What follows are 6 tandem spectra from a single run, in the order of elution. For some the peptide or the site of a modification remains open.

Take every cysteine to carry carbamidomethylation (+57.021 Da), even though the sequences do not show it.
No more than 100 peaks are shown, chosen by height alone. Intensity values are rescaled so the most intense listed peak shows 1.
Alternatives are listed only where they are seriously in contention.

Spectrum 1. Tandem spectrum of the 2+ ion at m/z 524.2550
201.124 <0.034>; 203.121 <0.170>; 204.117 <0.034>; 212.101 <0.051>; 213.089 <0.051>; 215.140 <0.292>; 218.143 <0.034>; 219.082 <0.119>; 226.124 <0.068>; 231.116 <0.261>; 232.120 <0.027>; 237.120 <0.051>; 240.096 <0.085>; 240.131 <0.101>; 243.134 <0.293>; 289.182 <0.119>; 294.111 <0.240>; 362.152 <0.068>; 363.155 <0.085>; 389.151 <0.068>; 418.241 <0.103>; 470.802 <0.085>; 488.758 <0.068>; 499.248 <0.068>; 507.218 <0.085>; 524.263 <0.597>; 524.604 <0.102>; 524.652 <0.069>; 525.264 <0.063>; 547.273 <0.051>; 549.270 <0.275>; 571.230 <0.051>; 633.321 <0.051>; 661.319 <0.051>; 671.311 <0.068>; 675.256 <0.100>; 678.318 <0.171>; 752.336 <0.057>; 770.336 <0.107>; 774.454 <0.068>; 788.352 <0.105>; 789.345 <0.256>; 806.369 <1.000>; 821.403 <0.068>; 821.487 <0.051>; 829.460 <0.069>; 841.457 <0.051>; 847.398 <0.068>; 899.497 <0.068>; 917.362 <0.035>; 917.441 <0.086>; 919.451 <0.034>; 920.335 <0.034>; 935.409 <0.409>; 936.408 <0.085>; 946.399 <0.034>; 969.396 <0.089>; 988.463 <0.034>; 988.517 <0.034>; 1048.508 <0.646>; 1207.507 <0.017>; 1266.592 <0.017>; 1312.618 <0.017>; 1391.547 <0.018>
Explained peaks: none made
Peptide call: unknown

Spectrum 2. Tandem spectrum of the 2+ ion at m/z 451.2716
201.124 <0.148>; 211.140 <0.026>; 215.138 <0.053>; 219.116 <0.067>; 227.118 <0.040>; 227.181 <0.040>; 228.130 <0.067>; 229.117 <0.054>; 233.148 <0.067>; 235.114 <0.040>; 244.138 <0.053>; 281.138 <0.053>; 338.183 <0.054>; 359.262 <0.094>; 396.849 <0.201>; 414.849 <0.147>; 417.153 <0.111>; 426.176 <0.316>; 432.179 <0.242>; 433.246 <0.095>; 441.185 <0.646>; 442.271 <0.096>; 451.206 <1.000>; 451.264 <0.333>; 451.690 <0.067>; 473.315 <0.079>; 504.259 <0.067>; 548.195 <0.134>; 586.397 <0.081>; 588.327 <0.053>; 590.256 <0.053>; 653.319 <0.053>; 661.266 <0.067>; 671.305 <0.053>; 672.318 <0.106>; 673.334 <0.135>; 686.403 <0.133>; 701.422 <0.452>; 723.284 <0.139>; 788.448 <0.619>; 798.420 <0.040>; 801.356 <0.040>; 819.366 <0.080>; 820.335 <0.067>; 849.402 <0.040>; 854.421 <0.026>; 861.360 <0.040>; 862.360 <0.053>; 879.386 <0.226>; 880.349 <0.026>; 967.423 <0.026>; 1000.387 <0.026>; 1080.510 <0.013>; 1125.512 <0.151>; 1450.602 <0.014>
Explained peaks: none made
Peptide call: unidentified

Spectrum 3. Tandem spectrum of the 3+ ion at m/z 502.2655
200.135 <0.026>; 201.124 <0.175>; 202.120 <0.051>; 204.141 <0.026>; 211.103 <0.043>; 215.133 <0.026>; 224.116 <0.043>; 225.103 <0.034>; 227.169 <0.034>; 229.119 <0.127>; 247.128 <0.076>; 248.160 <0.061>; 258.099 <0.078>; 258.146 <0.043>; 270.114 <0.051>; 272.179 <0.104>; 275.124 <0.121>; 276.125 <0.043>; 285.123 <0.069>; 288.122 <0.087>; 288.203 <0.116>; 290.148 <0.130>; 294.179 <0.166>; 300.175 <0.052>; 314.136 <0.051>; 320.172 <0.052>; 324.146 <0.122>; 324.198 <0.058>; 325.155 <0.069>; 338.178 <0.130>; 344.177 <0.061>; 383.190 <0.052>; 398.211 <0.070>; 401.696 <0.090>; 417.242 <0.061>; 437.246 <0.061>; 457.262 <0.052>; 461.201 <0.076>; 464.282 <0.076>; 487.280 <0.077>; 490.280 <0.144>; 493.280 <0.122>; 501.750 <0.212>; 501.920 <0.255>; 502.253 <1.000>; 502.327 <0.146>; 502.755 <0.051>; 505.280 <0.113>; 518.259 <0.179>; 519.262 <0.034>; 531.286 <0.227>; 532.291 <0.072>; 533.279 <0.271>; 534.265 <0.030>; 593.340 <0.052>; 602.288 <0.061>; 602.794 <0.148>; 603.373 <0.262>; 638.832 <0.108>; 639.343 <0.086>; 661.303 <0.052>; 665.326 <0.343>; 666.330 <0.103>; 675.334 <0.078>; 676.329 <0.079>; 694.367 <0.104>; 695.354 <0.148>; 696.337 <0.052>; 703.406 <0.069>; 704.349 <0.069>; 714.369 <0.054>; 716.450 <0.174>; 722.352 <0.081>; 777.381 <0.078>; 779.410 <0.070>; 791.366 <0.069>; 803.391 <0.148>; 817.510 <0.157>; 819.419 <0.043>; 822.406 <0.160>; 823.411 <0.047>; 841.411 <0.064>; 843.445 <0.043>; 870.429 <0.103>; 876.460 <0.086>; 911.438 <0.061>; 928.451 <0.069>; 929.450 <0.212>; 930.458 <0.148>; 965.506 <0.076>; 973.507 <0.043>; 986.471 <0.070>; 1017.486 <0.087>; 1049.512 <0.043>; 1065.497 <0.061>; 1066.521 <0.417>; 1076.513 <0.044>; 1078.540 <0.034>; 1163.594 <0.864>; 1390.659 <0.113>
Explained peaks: y(2) +FK (294.179), y(4) +VA (464.282), y(5) +E (593.340), y(8) +DKE (965.506), y(9) +T (1066.521), y(10) +P (1163.594), y(11)++ +I (638.832), b(2) +EV (229.119), y(6)-H2O (704.349), y(9)-NH3 (1049.512), b(2)-H2O (211.103), a(2) (201.124), internal PTD (314.136)
Peptide call: EVIPTDKEEVAFK (65%)

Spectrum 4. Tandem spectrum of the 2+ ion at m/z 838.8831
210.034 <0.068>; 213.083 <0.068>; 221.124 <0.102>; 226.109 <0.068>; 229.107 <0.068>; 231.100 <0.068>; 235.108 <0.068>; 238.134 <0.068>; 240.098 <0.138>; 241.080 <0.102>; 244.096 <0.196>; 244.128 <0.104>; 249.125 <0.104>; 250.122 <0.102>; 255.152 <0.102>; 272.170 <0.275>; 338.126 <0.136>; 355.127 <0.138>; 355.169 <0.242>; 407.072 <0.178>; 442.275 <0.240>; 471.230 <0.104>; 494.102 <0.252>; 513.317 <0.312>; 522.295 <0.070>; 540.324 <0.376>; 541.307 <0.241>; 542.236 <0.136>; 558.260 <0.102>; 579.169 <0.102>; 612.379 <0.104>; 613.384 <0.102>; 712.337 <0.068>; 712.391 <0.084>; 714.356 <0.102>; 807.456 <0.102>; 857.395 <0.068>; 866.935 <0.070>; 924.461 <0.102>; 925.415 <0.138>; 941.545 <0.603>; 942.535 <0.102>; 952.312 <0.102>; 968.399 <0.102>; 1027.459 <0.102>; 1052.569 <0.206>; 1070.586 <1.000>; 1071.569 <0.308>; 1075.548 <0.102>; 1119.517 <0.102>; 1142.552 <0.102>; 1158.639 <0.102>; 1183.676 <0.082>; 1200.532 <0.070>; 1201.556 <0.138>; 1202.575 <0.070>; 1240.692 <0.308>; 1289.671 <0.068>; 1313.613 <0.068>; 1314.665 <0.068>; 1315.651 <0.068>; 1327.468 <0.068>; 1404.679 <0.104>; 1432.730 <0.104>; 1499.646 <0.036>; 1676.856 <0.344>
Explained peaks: none made
Peptide call: unidentified

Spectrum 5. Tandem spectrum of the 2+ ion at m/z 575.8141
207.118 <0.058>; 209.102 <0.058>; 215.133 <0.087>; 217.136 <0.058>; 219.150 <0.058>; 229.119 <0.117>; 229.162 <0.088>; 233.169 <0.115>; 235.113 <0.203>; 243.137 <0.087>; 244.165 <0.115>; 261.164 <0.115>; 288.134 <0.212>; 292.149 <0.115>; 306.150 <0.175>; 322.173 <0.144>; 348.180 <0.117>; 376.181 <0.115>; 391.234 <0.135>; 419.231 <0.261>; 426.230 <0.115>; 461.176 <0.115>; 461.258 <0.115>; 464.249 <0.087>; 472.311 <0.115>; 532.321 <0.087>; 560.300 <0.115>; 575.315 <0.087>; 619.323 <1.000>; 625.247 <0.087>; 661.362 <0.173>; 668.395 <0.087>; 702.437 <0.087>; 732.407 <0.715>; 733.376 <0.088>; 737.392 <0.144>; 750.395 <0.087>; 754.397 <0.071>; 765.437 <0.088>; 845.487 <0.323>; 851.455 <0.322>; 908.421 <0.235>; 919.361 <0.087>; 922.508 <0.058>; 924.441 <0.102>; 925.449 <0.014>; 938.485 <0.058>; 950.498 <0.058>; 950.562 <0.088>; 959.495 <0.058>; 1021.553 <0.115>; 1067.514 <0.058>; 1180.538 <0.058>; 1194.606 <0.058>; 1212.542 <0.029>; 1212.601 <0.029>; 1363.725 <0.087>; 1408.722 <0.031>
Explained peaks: y(5) (619.323), y(6) +L (732.407), y(7) +I (845.487), b(3) +ASF (306.150), b(4) +I (419.231), b(5) +L (532.321), b(3)-H2O (288.134), a(4) (391.234)
Peptide call: ASFILPEFAR (60%)

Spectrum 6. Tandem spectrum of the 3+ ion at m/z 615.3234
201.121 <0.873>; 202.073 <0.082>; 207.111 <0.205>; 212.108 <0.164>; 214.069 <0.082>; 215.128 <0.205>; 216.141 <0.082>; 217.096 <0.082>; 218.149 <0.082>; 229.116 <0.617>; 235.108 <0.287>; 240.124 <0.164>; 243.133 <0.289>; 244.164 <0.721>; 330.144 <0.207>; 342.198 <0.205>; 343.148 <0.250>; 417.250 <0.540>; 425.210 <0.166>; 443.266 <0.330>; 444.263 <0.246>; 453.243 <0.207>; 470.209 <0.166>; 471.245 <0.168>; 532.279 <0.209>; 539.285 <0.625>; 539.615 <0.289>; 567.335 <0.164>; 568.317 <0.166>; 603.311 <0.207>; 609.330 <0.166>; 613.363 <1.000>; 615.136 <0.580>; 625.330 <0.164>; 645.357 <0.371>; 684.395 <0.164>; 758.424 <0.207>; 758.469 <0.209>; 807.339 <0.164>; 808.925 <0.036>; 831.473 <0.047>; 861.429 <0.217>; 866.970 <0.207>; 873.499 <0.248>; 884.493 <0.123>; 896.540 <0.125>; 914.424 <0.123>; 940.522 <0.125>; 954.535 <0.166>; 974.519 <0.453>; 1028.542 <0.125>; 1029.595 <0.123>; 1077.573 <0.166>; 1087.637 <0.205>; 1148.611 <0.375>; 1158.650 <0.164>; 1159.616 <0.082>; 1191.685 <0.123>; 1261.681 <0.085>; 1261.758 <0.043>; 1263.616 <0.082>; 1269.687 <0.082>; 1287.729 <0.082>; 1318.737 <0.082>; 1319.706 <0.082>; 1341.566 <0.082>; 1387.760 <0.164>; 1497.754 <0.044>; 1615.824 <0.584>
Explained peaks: y(3) +NRK (417.250), y(4) +D (532.279), y(5) +L (645.357), y(8) +TDI (974.519), y(10) +AL (1158.650), y(12) +TQ (1387.760), y(14) +PM (1615.824), y(14)+++ (539.285), b(2) +VE (229.116), y(11)-NH3 (1269.687), a(2) (201.121), parent-H2O+++ (609.330), internal PMT (330.144), internal DIL (342.198), y(14)+++ M+1 (539.615)
Peptide call: VEPMTQALTDILDNRK (90%)

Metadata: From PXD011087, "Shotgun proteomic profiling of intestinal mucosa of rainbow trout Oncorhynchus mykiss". The material is from Oncorhynchus mykiss. Sample details: material: posterior intestinal mucosa; treatment: Yersinia ruckeri biotype 2 (A7959-11) bath exposure; time: 3 days post exposure; extract: FASP tryptic digest. Digestion protease: trypsin. Which instrument? TripleTOF 5600.